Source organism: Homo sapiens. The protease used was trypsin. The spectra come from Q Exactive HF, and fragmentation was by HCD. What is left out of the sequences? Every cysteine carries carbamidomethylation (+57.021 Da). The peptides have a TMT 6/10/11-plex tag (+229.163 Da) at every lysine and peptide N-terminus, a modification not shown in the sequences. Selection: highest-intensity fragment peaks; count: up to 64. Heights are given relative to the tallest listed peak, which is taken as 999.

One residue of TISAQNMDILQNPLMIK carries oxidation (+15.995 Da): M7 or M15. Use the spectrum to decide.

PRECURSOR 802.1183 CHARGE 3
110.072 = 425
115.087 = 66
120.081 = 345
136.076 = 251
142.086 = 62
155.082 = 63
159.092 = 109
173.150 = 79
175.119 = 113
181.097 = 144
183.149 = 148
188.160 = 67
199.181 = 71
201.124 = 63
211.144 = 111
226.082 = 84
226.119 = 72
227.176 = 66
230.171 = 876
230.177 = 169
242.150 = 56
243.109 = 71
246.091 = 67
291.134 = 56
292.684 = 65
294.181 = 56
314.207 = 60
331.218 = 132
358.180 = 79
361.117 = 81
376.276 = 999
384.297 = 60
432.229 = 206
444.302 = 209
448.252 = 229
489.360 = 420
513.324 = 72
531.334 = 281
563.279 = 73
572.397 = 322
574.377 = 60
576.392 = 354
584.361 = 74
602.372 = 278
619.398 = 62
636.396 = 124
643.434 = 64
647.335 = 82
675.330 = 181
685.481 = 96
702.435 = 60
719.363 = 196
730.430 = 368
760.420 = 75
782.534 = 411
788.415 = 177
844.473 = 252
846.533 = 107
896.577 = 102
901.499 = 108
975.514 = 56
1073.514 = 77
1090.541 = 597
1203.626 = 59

The site that agrees with y3 at 636.396, y5 at 846.533 and b8 at 1090.541 is M15 and not M7. Site: M15. Peptide: TISAQNMDILQNPLM[+15.9949]IK.

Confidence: 99%
Assignments: 376.28 [y1], 489.36 [y2], 636.40 [y3], 846.53 [y5], 331.22 [b1], 444.30 [b2], 531.33 [b3], 602.37 [b4], 730.43 [b5], 844.47 [b6], 975.51 [b7], 1090.54 [b8], 1203.63 [b9], 572.40 [y3-CH4SO], 685.48 [y4-CH4SO], 782.53 [y5-CH4SO], 896.58 [y6-CH4SO], 513.32 [b3-H2O], 584.36 [b4-H2O], 1073.51 [b8-NH3], 574.38 [a4], 702.44 [a5], 358.18 [int. PLM[+15.9949]], 361.12 [int. NMD], 230.17 [whole tag]